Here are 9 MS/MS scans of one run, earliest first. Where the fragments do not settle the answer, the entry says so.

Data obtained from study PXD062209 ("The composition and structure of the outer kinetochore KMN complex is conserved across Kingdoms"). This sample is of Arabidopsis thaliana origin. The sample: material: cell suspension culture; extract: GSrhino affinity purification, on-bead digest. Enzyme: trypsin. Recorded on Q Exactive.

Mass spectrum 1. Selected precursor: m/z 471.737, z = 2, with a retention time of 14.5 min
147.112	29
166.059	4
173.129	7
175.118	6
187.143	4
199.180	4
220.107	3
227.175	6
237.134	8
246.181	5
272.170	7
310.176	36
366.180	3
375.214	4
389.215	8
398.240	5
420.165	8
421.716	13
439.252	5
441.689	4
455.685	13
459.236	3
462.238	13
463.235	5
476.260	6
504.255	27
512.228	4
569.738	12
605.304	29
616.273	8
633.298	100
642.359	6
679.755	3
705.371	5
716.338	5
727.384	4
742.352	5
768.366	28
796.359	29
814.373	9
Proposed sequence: RAFEEYK
Confidence: low
Peak labels: 147.112 = y1; 310.176 = y2; 375.214 = b3; 476.260 = a4; 504.255 = b4; 605.304 = a5; 616.273 = b5-NH3; 633.298 = b5; 768.366 = a6; 796.359 = b6

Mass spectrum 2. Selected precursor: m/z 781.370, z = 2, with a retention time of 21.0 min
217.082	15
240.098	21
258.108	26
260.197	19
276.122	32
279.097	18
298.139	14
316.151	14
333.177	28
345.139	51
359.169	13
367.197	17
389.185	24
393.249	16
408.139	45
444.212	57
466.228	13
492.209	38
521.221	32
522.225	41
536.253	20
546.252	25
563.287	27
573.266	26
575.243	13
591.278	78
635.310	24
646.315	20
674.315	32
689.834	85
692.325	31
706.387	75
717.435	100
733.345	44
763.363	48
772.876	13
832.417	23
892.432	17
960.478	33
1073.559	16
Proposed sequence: not identified

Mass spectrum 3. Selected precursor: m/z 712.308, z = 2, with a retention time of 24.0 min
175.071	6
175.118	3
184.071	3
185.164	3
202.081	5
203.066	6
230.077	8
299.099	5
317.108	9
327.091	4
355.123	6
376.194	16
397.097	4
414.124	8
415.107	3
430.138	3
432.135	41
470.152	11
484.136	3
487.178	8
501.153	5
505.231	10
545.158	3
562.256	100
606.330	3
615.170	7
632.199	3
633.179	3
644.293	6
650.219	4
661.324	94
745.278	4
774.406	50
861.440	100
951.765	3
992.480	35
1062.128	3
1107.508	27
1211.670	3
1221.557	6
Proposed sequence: DSNDMSIVGENSR
Confidence: high
Peak labels: 175.071 = a2; 175.118 = y1; 184.071 = int(SN-H2O); 202.081 = int(SN); 203.066 = b2; 230.077 = int(ND); 299.099 = b3-H2O; 317.108 = b3; 376.194 = y3; 414.124 = b4-H2O; 415.107 = b4-NH3; 432.135 = b4; 505.231 = y4; 562.256 = y5; 632.199 = b6-H2O; 633.179 = b6-NH3; 644.293 = y6-NH3; 661.324 = y6; 745.278 = b7-H2O; 774.406 = y7; 861.440 = y8; 992.480 = y9; 1107.508 = y10; 1221.557 = y11

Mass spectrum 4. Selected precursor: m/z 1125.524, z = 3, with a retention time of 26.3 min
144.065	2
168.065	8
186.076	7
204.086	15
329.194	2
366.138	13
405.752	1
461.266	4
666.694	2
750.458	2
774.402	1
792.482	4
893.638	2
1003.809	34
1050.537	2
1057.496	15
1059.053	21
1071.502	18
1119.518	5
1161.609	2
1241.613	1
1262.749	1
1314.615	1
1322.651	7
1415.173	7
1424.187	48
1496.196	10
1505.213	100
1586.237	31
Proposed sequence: unidentified

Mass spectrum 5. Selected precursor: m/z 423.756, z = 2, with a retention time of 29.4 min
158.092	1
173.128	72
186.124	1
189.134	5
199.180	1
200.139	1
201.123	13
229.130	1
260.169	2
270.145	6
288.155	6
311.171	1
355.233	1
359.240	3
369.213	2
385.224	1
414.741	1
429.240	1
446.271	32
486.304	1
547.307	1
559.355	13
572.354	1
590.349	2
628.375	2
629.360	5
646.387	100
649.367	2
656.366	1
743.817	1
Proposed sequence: SSLISLAR
Confidence: medium
Peak labels: 158.092 = y1-NH3; 229.130 = y2-NH3; 270.145 = b3-H2O; 288.155 = b3; 359.240 = y3; 429.240 = y4-NH3; 446.271 = y4; 559.355 = y5

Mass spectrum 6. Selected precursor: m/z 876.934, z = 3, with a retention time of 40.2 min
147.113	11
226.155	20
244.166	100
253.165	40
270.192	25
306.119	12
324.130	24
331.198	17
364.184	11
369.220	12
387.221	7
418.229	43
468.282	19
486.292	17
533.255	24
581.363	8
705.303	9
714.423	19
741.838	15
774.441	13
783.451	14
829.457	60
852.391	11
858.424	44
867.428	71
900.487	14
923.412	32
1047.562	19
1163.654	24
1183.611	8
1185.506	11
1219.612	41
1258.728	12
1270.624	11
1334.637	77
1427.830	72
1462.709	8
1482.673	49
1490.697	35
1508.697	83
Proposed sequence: unknown

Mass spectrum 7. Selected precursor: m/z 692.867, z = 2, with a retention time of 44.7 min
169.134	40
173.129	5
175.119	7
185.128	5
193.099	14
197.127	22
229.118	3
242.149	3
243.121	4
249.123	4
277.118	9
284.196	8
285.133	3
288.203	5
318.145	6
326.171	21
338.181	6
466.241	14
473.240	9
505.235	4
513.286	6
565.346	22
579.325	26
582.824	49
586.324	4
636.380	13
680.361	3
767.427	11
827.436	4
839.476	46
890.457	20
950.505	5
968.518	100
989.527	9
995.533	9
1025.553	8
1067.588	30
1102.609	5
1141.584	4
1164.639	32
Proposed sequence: FEIDLMAPPPVR
Confidence: fairly high
Peak labels: 175.119 = y1; 249.123 = a2; 277.118 = b2; 505.235 = b4; 565.346 = y5; 636.380 = y6; 767.427 = y7; 995.533 = y9
Looks chimeric with: GYPVEFLIQYR (2+), giving 318.145 = b3; 338.181 = y2; 466.241 = y3; 579.325 = y4; 839.476 = y6; 968.518 = y7; 1067.588 = y8; 1164.639 = y9

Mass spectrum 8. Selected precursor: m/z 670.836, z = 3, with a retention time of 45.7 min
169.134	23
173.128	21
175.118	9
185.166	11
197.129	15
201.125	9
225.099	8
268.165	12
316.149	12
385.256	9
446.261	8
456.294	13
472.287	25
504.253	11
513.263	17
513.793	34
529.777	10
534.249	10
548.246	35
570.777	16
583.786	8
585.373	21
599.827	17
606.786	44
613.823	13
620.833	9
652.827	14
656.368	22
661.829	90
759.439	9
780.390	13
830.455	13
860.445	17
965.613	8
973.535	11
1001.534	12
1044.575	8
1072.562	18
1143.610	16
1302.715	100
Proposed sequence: no peptide assigned

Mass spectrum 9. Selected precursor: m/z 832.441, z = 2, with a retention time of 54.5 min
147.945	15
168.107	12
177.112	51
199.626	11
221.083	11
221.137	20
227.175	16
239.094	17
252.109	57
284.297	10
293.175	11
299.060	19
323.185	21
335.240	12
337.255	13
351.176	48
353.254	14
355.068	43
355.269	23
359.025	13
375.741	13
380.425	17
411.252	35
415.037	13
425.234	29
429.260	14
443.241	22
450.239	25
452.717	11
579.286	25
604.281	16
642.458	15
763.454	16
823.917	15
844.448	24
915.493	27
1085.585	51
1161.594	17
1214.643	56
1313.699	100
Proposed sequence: unassigned